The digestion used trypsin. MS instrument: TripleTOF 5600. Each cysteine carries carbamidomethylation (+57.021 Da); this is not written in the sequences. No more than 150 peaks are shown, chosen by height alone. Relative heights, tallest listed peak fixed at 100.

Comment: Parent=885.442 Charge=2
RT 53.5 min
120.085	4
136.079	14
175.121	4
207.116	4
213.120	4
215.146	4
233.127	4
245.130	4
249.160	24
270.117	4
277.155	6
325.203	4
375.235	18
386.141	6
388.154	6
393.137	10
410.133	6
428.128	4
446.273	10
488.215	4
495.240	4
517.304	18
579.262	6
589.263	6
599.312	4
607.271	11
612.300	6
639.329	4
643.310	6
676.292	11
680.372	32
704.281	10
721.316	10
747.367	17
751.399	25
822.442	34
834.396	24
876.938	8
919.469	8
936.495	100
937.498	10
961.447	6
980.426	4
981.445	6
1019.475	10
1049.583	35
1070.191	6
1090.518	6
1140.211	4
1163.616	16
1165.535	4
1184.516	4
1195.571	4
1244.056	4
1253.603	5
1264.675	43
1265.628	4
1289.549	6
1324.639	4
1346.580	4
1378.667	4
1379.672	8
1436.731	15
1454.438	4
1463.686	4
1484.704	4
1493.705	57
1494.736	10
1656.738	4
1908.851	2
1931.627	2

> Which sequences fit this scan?
IYGGDTNINAAYAASLR
Confidence: 0.99

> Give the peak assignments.
175.121 (y1); 249.160 (a2); 277.155 (b2); 375.235 (y3); 446.273 (y4); 488.215 (b5-H2O); 517.304 (y5); 589.263 (b6-H2O); 607.271 (b6); 680.372 (y6); 704.281 (b7-NH3); 721.316 (b7); 747.367 (y15 2+); 751.399 (y7); 822.442 (y8); 834.396 (b8); 876.938 (precursor-NH3 2+); 919.469 (y9-NH3); 936.495 (y9); 937.498 (y9 iso1); 1019.475 (b10); 1049.583 (y10); 1090.518 (b11); 1163.616 (y11); 1253.603 (b12); 1264.675 (y12); 1324.639 (b13); 1379.672 (y13); 1436.731 (y14); 1493.705 (y15)

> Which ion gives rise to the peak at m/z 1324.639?
m/z 1324.639 is assigned as b13, that is, the first 13 residues (IYGGDTNINAAYA), charge 1+.